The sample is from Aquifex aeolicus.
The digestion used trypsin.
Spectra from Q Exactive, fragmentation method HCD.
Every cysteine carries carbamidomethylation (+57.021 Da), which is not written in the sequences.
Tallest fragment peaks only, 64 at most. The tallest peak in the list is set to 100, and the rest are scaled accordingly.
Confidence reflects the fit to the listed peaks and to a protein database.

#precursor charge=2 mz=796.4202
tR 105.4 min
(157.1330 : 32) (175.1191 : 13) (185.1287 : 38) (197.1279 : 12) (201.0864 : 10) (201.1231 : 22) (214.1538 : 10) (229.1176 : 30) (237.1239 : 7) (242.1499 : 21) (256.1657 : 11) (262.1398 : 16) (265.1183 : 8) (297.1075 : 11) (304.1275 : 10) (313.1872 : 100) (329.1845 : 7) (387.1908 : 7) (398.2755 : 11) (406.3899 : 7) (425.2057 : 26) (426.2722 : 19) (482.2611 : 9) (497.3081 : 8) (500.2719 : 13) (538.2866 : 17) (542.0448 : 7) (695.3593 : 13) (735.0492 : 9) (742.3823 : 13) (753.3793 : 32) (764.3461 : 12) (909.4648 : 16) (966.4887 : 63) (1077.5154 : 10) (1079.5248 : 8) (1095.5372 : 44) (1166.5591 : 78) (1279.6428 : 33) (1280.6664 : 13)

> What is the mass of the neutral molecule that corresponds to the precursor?
1590.826 Da, i.e. (m/z − 1.00728) × 2.

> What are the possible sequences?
{"ALQIAEGGVSQIYDK": "99%"}

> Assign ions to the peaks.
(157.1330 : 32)[a2] (175.1191 : 13)[n/a] (185.1287 : 38)[b2] (197.1279 : 12)[n/a] (201.0864 : 10)[AE internal] (201.1231 : 22)[n/a] (214.1538 : 10)[LQ-CO internal] (229.1176 : 30)[n/a] (237.1239 : 7)[n/a] (242.1499 : 21)[LQ internal] (256.1657 : 11)[n/a] (262.1398 : 16)[y2] (265.1183 : 8)[n/a] (297.1075 : 11)[n/a] (304.1275 : 10)[n/a] (313.1872 : 100)[b3] (329.1845 : 7)[SQI internal] (387.1908 : 7)[n/a] (398.2755 : 11)[a4] (406.3899 : 7)[n/a] (425.2057 : 26)[y3] (426.2722 : 19)[b4] (482.2611 : 9)[n/a] (497.3081 : 8)[b5] (500.2719 : 13)[n/a] (538.2866 : 17)[y4] (542.0448 : 7)[n/a] (695.3593 : 13)[y13-H2O 2+] (735.0492 : 9)[n/a] (742.3823 : 13)[n/a] (753.3793 : 32)[y6] (764.3461 : 12)[n/a] (909.4648 : 16)[y8] (966.4887 : 63)[y9] (1077.5154 : 10)[y10-H2O] (1079.5248 : 8)[n/a] (1095.5372 : 44)[y10] (1166.5591 : 78)[y11] (1279.6428 : 33)[y12] (1280.6664 : 13)[n/a]